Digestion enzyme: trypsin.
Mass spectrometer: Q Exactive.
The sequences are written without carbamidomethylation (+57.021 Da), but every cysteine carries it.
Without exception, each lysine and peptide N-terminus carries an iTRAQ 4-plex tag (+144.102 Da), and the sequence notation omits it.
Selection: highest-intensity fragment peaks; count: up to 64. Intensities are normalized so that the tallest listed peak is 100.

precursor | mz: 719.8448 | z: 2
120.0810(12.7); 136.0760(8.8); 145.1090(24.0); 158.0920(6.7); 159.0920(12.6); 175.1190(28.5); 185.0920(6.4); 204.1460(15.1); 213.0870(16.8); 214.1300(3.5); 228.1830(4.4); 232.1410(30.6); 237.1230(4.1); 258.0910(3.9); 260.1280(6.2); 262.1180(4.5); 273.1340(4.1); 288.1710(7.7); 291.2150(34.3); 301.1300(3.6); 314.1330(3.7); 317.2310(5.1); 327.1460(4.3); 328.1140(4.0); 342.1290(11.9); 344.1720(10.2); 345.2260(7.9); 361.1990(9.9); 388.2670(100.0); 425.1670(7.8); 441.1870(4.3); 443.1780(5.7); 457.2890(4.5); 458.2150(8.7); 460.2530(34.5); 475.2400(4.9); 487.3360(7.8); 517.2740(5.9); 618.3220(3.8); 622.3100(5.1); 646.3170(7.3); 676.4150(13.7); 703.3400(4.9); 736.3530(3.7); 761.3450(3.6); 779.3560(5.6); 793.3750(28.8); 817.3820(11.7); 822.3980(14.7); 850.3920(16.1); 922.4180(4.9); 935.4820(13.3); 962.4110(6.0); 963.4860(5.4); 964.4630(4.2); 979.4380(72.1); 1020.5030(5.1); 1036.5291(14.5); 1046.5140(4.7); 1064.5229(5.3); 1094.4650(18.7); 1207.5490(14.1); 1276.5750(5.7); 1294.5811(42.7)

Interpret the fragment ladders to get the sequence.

The neutral mass of the precursor (m/z 719.8448, 2+) is 1437.675 Da.

We read the y series from the C-terminus, starting from water plus a proton (19.018):
y1 175.1190: +156.1012 = R
y2 361.1990: +186.0800 = W
y3 475.2400: +114.0410 = N
y4 622.3100: +147.0700 = F
y5 736.3530: +114.0430 = N
y6 793.3750: +57.0220 = G
y7 922.4180: +129.0430 = E
y8 979.4380: +57.0200 = G
y9 1094.4650: +115.0270 = D
y10 1207.5490: +113.0840 = L/I
Step from the last y ion to MH+: 231.13 = S with the terminal +144.10

Series: b; read from: N-terminus; start: a proton (1.007):
b1 232.1410: +231.1337 = S with the terminal +144.10
b2 345.2260: +113.0850 = L/I
b3 460.2530: +115.0270 = D
b4 517.2740: +57.0210 = G
b5 646.3170: +129.0430 = E
b6 703.3400: +57.0230 = G
b7 817.3820: +114.0420 = N

The peptide matched here is SLDGEGNFNWR; its mass is calculated as 1437.676 Da. The steps do not tell L from I, so the letters chosen there are not shown by the ladders.

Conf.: very high, 99%
Fragment ions:
120.0810: Imm-F
145.1090: tag ion
158.0920: y1-NH3
159.0920: Imm-W
175.1190: y1
204.1460: a1
232.1410: b1
262.1180: int(NF)
273.1340: int(NW-CO)
301.1300: int(NW)
317.2310: a2
344.1720: y2-NH3
345.2260: b2
361.1990: y2
458.2150: y3-NH3
460.2530: b3
475.2400: y3
517.2740: b4
618.3220: a5
622.3100: y4
646.3170: b5
703.3400: b6
736.3530: y5
793.3750: y6
817.3820: b7
922.4180: y7
962.4110: y8-NH3
979.4380: y8
1094.4650: y9
1207.5490: y10